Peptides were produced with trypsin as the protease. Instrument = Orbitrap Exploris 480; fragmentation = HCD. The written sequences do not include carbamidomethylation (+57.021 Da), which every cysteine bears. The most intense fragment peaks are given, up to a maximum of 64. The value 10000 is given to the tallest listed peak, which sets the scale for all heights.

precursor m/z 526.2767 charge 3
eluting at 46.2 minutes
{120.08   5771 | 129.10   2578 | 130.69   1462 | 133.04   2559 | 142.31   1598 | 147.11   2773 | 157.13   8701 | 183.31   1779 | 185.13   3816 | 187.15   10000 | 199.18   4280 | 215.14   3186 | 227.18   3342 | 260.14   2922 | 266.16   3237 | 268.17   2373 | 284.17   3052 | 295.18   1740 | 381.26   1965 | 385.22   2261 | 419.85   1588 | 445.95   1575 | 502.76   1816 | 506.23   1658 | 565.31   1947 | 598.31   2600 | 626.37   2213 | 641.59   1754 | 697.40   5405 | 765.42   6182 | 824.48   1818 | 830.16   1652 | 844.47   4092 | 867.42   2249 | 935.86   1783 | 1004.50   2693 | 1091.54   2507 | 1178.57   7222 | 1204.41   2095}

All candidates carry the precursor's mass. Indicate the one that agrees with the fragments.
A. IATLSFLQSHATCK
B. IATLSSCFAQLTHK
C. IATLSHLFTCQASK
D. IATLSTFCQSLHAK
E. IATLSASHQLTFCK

B = IATLSSCFAQLTHK. Matching the b and y ions to the spectrum gives 4 for A, 11 for B, 4 for C, 4 for D and 4 for E.

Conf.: high, 99%
Ion assignments: imm. F = 120.08, y1-18 = 129.10, imm. C(cam) = 133.04, y1 = 147.11, a2 = 157.13, b2 = 185.13, internal-TL-28 = 187.15, internal-TL = 215.14, y2-18 = 266.16, b3-18 = 268.17, y2 = 284.17, b4-18 = 381.26, y3 = 385.22, y8(2+) = 502.76, y5 = 626.37, y6 = 697.40, y7 = 844.47, y8 = 1004.50, y9 = 1091.54, y10 = 1178.57